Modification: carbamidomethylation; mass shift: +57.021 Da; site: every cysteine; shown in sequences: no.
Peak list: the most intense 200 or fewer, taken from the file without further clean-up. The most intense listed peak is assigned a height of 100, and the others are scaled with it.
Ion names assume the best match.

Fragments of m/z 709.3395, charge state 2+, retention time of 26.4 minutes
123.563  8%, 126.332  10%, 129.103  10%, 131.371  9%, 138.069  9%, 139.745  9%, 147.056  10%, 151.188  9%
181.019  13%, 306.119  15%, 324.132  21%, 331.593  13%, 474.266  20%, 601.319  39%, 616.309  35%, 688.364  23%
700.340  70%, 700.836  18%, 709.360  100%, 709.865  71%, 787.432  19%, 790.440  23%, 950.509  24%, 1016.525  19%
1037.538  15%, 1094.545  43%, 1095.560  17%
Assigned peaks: 474.27 y4 | 688.36 y6 | 787.43 y7 | 950.51 y8 | 1037.54 y9 | 1094.55 y10 | 616.31 y11 2+ | 324.13 b3 | 306.12 b3-H2O | 700.34 precursor-H2O 2+ | 700.84 precursor-H2O 2+ M+1
Proposed sequence: EGHGSYVVDIEGR
Confidence in the match: 99%
Also possible: none close
Molecular formula: C60H92N18O22
Error: +0.8 ppm
Explained intensity: 45%
Taxon: Ferrimicrobium acidiphilum

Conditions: Organism of origin: Ferrimicrobium acidiphilum DSM 19497. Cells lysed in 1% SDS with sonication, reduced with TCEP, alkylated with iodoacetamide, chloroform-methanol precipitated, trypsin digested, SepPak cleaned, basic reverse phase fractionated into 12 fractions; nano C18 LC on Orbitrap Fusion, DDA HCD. The peptides come from proteins digested with trypsin. Instrument used: Orbitrap Fusion. Fragmentation used: HCD.